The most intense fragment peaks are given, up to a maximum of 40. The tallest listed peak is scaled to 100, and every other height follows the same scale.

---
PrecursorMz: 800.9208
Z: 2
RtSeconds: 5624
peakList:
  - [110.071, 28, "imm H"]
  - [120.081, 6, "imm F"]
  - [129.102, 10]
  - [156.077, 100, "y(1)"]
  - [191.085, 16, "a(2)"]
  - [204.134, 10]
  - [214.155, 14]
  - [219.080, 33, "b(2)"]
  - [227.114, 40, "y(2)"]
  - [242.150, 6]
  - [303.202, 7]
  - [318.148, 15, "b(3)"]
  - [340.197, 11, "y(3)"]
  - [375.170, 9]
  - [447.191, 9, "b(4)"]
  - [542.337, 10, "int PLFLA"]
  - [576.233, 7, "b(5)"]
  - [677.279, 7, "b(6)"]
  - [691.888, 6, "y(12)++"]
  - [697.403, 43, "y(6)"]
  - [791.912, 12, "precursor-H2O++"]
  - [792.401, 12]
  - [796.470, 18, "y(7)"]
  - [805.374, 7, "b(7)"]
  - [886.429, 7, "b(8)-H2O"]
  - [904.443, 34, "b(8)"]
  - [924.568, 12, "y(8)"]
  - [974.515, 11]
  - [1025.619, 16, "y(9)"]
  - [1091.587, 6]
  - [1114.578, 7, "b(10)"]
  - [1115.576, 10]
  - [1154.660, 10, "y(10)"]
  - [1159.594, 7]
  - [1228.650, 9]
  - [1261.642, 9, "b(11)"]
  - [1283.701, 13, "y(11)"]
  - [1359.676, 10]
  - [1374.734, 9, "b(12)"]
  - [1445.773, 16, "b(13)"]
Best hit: SMVEETKVPLFLAH - 99%
Calculated mass: 1599.8331 Da
Error: -3.8 ppm
Intensity explained: 80%
Bond coverage: 11 of 13
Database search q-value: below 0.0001

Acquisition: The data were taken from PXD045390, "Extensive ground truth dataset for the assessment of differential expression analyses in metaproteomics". The digesting enzyme was trypsin. Spectra were recorded on Orbitrap Exploris 480 using HCD fragmentation.